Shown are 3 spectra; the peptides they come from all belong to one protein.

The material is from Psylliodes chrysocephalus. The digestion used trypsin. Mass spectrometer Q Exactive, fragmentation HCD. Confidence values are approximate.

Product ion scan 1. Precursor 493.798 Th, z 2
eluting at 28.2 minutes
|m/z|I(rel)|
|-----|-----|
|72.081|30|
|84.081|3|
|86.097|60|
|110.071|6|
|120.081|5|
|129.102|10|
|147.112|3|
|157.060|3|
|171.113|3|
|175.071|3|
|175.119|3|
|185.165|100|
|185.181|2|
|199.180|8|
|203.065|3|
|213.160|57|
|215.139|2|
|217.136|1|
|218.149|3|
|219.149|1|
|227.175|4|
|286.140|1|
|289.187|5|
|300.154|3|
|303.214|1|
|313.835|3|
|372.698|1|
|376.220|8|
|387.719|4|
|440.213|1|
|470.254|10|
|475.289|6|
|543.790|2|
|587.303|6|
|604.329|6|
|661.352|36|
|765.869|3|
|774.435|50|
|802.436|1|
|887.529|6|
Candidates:
* VLLGEVSAAK [very strong]
Annotated peaks: 72.081 [Imm-V], 84.081 [Imm-K-NH3], 86.097 [Imm-L/I], 129.102 [y1-H2O], 147.112 [y1], 171.113 [int(LG)], 185.165 [a2], 199.180 [int(LL-CO)], 213.160 [b2], 218.149 [y2], 227.175 [int(LL)], 286.140 [int(GEV)], 289.187 [y3], 300.154 [int(LGE)], 376.220 [y4], 387.719 [y8^2+], 475.289 [y5], 587.303 [y6-NH3], 604.329 [y6], 661.352 [y7], 774.435 [y8], 887.529 [y9]

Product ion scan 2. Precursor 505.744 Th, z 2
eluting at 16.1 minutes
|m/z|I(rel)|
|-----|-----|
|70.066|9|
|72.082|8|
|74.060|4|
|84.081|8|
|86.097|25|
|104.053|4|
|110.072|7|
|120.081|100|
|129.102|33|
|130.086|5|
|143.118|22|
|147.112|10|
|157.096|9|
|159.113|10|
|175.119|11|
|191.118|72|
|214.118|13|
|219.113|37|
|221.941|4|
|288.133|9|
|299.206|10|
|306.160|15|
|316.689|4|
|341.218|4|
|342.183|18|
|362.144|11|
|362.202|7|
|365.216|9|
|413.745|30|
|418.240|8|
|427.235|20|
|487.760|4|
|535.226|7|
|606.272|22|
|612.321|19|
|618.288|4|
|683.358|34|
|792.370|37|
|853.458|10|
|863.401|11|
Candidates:
* FASVDENTK [very strong]
Annotated peaks: 72.082 [Imm-V], 74.060 [Imm-T], 84.081 [Imm-K-NH3], 120.081 [Imm-F], 129.102 [y1-H2O], 130.086 [y1-NH3], 147.112 [y1], 191.118 [a2], 219.113 [b2], 288.133 [b3-H2O], 362.202 [y3], 606.272 [y5], 792.370 [y7], 863.401 [y8]

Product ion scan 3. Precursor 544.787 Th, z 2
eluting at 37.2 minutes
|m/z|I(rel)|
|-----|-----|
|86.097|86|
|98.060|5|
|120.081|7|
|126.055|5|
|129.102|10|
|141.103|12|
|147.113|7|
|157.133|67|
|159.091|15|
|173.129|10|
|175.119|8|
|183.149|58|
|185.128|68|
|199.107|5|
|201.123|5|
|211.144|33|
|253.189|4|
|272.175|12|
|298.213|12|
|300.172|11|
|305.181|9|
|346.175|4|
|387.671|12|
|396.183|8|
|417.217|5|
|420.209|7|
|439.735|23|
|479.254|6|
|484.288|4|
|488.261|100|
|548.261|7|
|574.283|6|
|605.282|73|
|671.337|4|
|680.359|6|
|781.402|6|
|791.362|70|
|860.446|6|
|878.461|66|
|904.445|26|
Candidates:
* AIIWGMQNR [very strong]
Annotated peaks: 86.097 [Imm-L/I], 157.133 [a2], 159.091 [Imm-W], 175.119 [y1], 185.128 [b2], 272.175 [int(IW-CO)], 298.213 [b3], 300.172 [int(IW)], 387.671 [y6-NH3^2+], 396.183 [y6^2+], 417.217 [y3], 484.288 [b4], 548.261 [y4], 605.282 [y5], 791.362 [y6], 904.445 [y7]
Probably mixed in: LPPTFIDASK (2+, m/z 544.80): 147.113 [y1], 211.144 [b2], 305.181 [y3], 420.209 [y4], 680.359 [y6], 878.461 [y8]

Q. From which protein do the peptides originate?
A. ATP-citrate synthase (PSYICH_LOCUS3022, A0A9P0CK62).

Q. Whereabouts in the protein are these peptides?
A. FASVDENTK (30-38), VLLGEVSAAK (167-176), AIIWGMQNR (497-505).

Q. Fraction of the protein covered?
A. Sequence coverage: 28/1101 residues, 3%.